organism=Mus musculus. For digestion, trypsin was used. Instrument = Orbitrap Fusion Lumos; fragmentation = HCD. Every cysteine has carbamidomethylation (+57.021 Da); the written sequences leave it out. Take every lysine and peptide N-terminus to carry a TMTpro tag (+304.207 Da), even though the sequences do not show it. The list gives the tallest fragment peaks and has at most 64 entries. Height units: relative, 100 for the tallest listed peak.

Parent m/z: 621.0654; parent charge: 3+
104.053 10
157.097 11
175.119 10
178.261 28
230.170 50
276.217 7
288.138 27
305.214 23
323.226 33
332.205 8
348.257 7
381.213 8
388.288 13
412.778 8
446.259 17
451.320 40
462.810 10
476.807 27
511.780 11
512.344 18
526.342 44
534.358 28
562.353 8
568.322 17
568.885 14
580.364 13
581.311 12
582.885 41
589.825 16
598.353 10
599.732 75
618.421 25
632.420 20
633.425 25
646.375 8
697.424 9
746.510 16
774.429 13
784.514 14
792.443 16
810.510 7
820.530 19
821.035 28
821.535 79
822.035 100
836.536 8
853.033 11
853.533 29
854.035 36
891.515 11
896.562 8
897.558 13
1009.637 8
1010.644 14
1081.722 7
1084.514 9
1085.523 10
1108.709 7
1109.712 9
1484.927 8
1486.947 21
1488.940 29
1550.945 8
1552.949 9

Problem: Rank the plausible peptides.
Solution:
1) SKQVIVM[Oxidation]K (almost certain, 99%)

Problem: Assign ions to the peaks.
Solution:
p-64^3	599.732
b4^2	526.342
b5^2	582.885
y1	451.320
y2-64	534.358
b3^2	476.807
y3-64	633.425
cleaved tag	305.214
b6^2	632.420
y4-64	746.510
imm(M)	104.053
y2	598.353
y3	697.424
b2^2	412.778
y4	810.510

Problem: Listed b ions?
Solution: b2, b3, b4, b5 and b6.

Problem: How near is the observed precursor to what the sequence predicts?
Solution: Theoretical m/z 621.0636; mass error +3.0 ppm.